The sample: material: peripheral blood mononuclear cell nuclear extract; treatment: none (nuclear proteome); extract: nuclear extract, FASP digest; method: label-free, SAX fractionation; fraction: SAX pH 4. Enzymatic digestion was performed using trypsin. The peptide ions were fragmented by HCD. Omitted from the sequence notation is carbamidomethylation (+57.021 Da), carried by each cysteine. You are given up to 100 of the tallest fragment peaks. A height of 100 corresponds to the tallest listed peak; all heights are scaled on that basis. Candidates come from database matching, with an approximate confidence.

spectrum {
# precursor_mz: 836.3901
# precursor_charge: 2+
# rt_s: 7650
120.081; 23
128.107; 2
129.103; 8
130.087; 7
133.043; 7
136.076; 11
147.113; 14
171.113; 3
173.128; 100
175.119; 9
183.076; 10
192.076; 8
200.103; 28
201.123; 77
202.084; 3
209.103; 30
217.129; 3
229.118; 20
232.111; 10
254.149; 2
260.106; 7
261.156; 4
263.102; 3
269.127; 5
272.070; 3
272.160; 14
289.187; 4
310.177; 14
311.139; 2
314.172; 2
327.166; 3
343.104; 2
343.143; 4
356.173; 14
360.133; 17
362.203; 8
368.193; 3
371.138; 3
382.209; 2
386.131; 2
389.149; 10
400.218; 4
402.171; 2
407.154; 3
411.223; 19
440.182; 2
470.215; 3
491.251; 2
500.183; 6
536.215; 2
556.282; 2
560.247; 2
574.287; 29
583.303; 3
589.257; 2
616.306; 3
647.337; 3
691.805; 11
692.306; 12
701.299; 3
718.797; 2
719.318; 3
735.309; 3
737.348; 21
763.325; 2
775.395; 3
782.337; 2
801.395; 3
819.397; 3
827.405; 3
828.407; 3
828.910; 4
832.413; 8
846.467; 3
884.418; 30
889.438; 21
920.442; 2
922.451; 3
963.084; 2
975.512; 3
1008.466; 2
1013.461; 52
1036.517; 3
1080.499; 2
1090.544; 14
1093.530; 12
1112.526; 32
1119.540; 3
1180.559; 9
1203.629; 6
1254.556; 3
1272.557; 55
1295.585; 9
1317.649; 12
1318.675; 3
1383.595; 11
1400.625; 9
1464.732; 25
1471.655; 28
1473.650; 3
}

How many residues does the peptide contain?
The peptide is 13 residues long.

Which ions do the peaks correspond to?
- 173.128: a2
- 201.123: b2
- 1272.557: y9
- 1013.461: y7
- 1112.526: y8
- 884.418: y6
- 574.287: y4
- 1471.655: y11
- 200.103: int. AQ
- 120.081: Imm-F
- 737.348: y5
- 229.118: int. VE
- 411.223: y3
- 360.133: int. AQC
- 272.160: b3
- 310.177: y2
- 147.113: y1
- 692.306: y10-NH3^2+
- 136.076: Imm-Y
- 1383.595: y10-NH3
- 691.805: y10-H2O^2+
- 389.149: int. CVE
- 232.111: int. CV-CO
- 1400.625: y10
- 129.103: y1-H2O
- 133.043: Imm-C(cam)
- 260.106: int. CV
- 130.087: y1-NH3
- 400.218: b4
- 371.138: int. CVE-H2O
- 1254.556: y9-H2O
- 171.113: int. VA
- 311.139: int. FY
- 536.215: int. CVEF
- 560.247: b5
- 440.182: int. EFY
- 556.282: y4-H2O
- 254.149: b3-H2O
- 382.209: b4-H2O

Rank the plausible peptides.
1. TVAQCVEFYYTYK (confidence 99%)

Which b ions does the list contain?
b2, b3, b4 and b5.

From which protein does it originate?
Mitotic deacetylase-associated SANT domain protein (MIDEAS, Q6PJG2), residues 863 to 875.

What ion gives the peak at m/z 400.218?
m/z 400.218 is labelled b4, which refers to the first 4 residues (TVAQ), charge 1+.